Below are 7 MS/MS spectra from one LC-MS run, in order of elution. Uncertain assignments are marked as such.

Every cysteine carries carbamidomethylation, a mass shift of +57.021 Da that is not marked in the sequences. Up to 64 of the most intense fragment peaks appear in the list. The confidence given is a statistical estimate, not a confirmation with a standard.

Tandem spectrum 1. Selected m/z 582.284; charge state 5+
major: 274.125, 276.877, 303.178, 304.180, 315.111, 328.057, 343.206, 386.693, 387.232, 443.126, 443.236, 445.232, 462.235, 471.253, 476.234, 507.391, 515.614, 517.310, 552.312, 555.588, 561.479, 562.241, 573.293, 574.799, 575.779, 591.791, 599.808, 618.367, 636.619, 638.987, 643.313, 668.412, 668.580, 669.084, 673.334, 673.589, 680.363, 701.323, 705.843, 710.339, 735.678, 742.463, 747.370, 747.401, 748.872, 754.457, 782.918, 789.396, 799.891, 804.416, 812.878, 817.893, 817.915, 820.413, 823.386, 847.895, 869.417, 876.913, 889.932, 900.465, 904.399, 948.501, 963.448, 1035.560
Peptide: SMNNVGRPTRPEAANDAANGHETLTGAR (confidence 60%)
Labelled peaks: 747.40 y7, 517.31 y5, 705.84 b13^2, 618.37 y6, 476.23 y14^3, 462.24 y9-H2O^2, 303.18 y3, 789.40 b15-H2O^2, 315.11 b3-H2O

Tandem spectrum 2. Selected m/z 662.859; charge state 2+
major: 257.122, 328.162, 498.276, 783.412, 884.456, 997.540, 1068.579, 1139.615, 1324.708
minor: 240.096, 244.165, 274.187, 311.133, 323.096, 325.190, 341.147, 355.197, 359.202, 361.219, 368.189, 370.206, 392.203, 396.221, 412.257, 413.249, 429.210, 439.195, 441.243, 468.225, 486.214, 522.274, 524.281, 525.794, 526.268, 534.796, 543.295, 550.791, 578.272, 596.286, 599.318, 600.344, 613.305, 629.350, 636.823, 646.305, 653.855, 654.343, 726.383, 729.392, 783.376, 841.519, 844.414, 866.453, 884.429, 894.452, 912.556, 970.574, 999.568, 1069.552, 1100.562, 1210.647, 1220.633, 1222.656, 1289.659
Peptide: NAAAITGIDHSVR (confidence 90%)
Modified residues: none; Calculated mass: 1323.6895 Da; Matched intensity: 71%; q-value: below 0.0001
Labelled peaks: 884.46 y8, 783.41 y7, 498.28 y4, 1139.62 y11, 997.54 y9, 328.16 b4, 257.12 b3, 1068.58 y10, 613.31 y5, 534.80 y10^2, 1210.65 y12, 654.34 precursor-NH3^2, 240.10 b3-NH3, 726.38 y6, 361.22 y3, 441.24 b5, 596.29 y5-NH3, 274.19 y2, 439.20 internal-DHSV, 653.86 precursor-H2O^2, 525.79 y10-H2O^2, 311.13 b4-NH3, 413.25 a5, 599.32 b7, 392.20 y7^2, 524.28 b6-H2O, 866.45 y8-H2O, 526.27 b11^2

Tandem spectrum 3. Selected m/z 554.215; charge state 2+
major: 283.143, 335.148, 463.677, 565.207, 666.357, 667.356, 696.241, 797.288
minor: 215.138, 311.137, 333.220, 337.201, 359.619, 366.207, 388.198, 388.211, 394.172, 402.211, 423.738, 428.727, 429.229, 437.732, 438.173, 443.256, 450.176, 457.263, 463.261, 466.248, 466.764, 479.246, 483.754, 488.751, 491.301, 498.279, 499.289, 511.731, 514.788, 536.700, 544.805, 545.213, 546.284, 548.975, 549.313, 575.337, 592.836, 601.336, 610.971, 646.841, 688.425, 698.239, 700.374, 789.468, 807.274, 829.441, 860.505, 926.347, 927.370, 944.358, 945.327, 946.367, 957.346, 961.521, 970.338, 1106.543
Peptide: YFTMDDCR (confidence 99%)
Modified residues: only the fixed ones; Calculated mass: 1106.4161 Da; Matched intensity: 41%; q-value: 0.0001
Labelled peaks: 797.29 y6, 335.15 y2, 283.14 a2, 696.24 y5, 565.21 y4, 463.68 y7-H2O^2, 450.18 y3, 944.36 y7, 926.35 y7-H2O, 311.14 b2, 545.21 precursor-H2O^2, 394.17 b3-H2O

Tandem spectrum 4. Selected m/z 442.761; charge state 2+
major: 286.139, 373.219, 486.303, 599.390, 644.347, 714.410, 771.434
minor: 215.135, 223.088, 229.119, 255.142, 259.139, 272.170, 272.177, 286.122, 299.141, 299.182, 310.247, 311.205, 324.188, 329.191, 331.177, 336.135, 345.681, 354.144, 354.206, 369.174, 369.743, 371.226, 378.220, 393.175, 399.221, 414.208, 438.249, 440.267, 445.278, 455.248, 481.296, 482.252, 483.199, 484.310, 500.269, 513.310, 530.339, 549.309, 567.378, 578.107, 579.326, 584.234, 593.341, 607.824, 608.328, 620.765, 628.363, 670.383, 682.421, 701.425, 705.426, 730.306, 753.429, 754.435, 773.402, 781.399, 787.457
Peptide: LGDILTPR (confidence 99%)
Modified residues: none; Calculated mass: 883.5127 Da; Matched intensity: 58%; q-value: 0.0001
Labelled peaks: 771.43 y7, 714.41 y6, 486.30 y4, 599.39 y5, 286.14 b3, 373.22 y3, 272.17 y2, 371.23 a4, 229.12 internal-DI, 255.14 y2-NH3, 399.22 b4, 753.43 y7-H2O

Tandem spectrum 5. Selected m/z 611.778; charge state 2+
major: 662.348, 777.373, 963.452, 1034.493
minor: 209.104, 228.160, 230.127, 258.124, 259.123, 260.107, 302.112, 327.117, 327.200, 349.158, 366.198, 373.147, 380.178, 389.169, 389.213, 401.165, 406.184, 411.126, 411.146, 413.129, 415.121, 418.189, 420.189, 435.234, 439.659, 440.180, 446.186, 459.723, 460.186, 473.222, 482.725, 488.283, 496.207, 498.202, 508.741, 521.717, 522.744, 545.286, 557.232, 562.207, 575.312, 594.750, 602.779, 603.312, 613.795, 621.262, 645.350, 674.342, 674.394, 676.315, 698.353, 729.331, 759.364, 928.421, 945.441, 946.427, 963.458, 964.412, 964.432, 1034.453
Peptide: GMAWDSSVVDR (confidence 99%)
Modified residues: none; Calculated mass: 1221.5448 Da; Matched intensity: 69%; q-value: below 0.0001
Labelled peaks: 777.37 y7, 662.35 y6, 963.45 y8, 1034.49 y9, 946.43 y8-NH3, 389.21 y3, 575.31 y5, 759.36 y7-H2O, 945.44 y8-H2O, 418.19 a4, 258.12 internal-AW, 446.19 b4, 373.15 internal-AWD, 230.13 internal-AW-CO, 488.28 y4, 302.11 internal-WD, 260.11 b3, 602.78 precursor-H2O^2, 460.19 internal-AWDS, 508.74 y9-H2O^2, 473.22 y8-H2O^2, 389.17 internal-DSSV

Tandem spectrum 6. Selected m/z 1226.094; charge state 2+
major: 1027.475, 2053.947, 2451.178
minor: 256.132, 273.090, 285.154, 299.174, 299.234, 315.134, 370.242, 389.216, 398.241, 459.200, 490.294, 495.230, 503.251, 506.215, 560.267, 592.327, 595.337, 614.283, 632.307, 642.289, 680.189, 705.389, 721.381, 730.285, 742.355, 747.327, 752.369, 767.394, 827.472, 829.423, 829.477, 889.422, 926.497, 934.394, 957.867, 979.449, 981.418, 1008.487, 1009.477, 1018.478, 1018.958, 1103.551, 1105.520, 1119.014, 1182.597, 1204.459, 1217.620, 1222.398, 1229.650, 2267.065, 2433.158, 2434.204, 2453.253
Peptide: ALGGVPPEGFNYELFLDENNQK (confidence 90%)
Modified residues: none; Calculated mass: 2450.1754 Da; Matched intensity: 76%; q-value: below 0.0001
Labelled peaks: 2451.18 precursor, 2053.95 y17, 1027.48 y17^2, 2267.07 y20, 398.24 b5, 370.24 a5, 747.33 y6, 721.38 b8, 632.31 y5, 614.28 y5-H2O, 503.25 y4, 389.22 y3, 1018.96 y17-NH3^2, 1018.48 y17-H2O^2, 299.17 b4, 642.29 internal-PPEGFN, 1105.52 y19^2, 1103.55 y9-NH3

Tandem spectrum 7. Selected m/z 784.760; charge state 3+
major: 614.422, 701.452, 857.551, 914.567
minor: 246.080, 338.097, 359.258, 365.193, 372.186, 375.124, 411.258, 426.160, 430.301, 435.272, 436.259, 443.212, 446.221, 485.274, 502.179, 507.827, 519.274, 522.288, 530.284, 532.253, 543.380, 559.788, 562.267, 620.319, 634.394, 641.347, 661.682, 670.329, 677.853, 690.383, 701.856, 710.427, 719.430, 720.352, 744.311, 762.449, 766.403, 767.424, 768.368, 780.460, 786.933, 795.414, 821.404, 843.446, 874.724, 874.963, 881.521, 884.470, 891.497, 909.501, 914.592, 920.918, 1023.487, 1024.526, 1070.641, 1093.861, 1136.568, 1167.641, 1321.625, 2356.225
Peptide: QPLLSLGAEDEEGVGGVSALALVK (confidence 90%)
Modified residues: none; Calculated mass: 2351.2584 Da; Matched intensity: 44%; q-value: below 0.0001
Labelled peaks: 914.57 y10, 701.45 y7, 614.42 y6, 857.55 y9, 1024.53 b10, 909.50 b9, 1070.64 y12, 543.38 y5, 430.30 y4, 780.46 b8, 1321.63 b13-H2O, 634.39 b6-H2O, 762.45 b8-H2O, 891.50 b9-H2O, 359.26 y3, 411.26 internal-PLLS, 522.29 b5-NH3

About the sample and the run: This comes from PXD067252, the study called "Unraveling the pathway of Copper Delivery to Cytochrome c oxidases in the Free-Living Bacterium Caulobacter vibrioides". The sample was sourced from Caulobacter vibrioides NA1000. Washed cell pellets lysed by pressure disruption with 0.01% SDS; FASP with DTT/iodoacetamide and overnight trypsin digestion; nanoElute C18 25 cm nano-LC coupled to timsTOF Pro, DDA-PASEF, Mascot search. The sample: strain: NA1000; material: whole cells. Proteins were cut into peptides with trypsin. Tandem mass spectra were obtained on timsTOF Pro.